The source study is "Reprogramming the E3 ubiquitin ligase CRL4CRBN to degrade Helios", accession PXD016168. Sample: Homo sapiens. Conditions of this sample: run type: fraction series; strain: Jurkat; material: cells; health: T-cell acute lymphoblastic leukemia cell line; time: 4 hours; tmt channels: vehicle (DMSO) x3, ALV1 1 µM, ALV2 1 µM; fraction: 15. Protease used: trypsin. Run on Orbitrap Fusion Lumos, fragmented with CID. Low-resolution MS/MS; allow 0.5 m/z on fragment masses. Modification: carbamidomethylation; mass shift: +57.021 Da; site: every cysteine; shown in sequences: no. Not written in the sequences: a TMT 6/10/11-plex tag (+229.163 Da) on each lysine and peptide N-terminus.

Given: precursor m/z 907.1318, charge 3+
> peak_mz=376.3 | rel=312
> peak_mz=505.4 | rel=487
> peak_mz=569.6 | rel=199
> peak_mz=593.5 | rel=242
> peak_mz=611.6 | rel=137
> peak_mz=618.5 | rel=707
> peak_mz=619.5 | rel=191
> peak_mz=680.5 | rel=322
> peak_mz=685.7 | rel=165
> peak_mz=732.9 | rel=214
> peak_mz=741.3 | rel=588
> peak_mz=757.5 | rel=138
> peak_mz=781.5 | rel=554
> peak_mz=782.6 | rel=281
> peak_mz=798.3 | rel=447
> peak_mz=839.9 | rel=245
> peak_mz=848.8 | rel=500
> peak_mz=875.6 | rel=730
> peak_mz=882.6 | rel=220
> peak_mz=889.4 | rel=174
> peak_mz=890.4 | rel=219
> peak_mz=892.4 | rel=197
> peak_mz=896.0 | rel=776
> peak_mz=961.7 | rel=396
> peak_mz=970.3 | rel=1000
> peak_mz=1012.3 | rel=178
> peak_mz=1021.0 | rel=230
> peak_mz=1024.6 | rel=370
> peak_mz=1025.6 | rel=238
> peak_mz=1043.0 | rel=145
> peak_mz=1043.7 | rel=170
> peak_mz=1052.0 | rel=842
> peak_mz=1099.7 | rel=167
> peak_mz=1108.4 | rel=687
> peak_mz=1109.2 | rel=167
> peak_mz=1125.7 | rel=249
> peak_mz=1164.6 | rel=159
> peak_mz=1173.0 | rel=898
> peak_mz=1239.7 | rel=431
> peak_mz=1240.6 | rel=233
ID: LHISPS(fo)NMTNQNTNEYLEK
Match probability: 45%
Runners-up: LHISPSNMT(fo)NQNTNEYLEK 20%; LHIS(fo)PSNMTNQNTNEYLEK 20%
Localization is not certain.
Explained peaks under the best match: 376.3: y1 | 505.4: y2 | 618.5: y3 | 781.5: y4 | 1024.6: y6 | 1125.7: y7 | 1239.7: y8 | 1021.0: y15^2 | 593.5: b3 | 680.5: b4 | 569.6: b8^2 | 798.3: b12^2 | 848.8: b13^2 | 970.3: b15^2 | 1108.4: b17^2 | 1173.0: b18^2 | 741.3: b11^2 or y10^2 | 619.5: y3 iso1 | 782.6: y4 iso1 | 1025.6: y6 iso1 | 1240.6: y8 iso1